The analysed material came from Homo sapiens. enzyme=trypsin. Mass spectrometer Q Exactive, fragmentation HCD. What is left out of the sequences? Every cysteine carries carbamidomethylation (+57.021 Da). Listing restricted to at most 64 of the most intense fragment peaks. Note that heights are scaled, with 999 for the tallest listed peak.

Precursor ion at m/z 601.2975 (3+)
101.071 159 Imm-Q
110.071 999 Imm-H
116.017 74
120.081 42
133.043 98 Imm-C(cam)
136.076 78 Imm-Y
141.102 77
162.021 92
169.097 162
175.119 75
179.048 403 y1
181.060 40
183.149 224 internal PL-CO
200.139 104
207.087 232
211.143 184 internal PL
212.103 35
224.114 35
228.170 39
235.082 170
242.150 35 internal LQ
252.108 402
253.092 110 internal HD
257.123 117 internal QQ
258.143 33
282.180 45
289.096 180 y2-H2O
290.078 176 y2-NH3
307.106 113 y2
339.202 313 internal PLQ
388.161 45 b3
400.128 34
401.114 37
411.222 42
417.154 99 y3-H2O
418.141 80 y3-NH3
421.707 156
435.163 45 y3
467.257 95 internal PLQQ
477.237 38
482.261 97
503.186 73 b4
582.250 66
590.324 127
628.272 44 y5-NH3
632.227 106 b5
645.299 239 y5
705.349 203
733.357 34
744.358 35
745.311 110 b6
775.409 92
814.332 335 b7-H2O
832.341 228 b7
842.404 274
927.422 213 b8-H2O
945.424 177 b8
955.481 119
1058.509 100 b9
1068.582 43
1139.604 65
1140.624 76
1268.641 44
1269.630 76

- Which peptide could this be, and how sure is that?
  YSHDELSILVPLQQC - 99%

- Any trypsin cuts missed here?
  Count: 0.

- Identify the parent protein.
  Extracellular serine/threonine protein kinase FAM20C (FAM20C, Q8IXL6), residues 486 to 500.

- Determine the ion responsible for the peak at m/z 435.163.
  mz=435.163; ion=y3; description=the last 3 residues (QQC), charge 1+